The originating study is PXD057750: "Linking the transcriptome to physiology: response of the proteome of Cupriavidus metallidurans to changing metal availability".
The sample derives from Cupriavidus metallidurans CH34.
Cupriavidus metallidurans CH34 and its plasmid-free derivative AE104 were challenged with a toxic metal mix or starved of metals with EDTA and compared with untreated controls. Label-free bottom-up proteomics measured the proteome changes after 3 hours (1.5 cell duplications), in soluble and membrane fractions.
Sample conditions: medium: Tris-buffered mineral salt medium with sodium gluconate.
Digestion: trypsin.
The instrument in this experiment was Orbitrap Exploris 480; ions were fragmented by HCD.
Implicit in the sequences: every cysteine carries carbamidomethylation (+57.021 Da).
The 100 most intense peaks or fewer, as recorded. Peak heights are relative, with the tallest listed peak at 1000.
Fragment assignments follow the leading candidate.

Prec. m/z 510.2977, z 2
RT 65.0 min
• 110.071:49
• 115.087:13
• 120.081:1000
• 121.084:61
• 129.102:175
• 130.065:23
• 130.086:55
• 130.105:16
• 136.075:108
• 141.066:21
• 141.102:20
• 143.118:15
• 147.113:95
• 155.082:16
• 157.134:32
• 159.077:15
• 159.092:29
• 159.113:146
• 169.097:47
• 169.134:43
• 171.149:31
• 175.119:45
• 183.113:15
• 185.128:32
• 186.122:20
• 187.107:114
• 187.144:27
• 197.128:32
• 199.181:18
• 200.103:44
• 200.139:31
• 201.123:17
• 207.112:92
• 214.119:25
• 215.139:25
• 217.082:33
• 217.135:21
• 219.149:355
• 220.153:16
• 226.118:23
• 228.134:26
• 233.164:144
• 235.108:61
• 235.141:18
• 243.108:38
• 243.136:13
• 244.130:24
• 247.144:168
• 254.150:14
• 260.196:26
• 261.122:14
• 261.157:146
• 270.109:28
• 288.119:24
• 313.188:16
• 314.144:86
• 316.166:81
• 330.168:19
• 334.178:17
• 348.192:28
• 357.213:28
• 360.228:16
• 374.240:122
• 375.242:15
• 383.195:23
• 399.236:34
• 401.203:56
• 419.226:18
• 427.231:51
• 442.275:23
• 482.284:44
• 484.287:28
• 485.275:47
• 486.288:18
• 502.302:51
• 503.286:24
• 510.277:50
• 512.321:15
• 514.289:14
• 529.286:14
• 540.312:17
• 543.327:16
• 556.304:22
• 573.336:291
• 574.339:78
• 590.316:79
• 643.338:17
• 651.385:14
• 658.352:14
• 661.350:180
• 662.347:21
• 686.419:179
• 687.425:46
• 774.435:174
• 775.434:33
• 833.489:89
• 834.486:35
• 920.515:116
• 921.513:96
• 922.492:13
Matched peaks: imm. F = 120.08, imm. F M+1 = 121.08, y1-H2O+ = 129.10, y1-NH3+ = 130.09, y1-H2O+ M+1 = 130.11, y1+ = 147.11, internal LA-CO = 157.13, a2+ = 159.11, b2-H2O+ = 169.10, internal LA = 185.13, b2+ = 187.11, internal AQ = 200.10, internal NI-CO = 200.14, internal SF-CO = 207.11, internal NI = 228.13, internal SF = 235.11, internal QN = 243.11, y4-NH3++ = 243.14, y2+ = 260.20, internal LAQ = 313.19, internal AQN = 314.14, b3-H2O+ = 316.17, b3+ = 334.18, internal SFL = 348.19, y3-NH3+ = 357.21, y3+ = 374.24, y3+ M+1 = 375.24, internal SFLA = 419.23, internal LAQN = 427.23, y4-H2O+ = 484.29, y4-NH3+ = 485.28, y4+ = 502.30, y5-NH3+ = 556.30, y5+ = 573.34, y5+ M+1 = 574.34, y6+ = 686.42, y6+ M+1 = 687.43, y7+ = 833.49, y7+ M+1 = 834.49, y8+ = 920.52, y8+ M+1 = 921.51
Candidate sequences:
  VSFLAQNIK (0.99)
Mods: none
Chemical formula: C47H78N12O13
Monoisotopic mass: 1018.5811 Da
Error: -0.3 ppm
Share of listed intensity explained: 59%
Cleavages seen: 8 of 8
Protein's organism: Cupriavidus metallidurans
Residues the ladder does not order: none
Another precursor seems to contribute: VFLASEINK [z=2] - b2+ = 247.14, y2+ = 261.16, b3+ = 360.23, y4+ = 503.29, y5+ = 590.32, y6+ = 661.35, y7+ = 774.44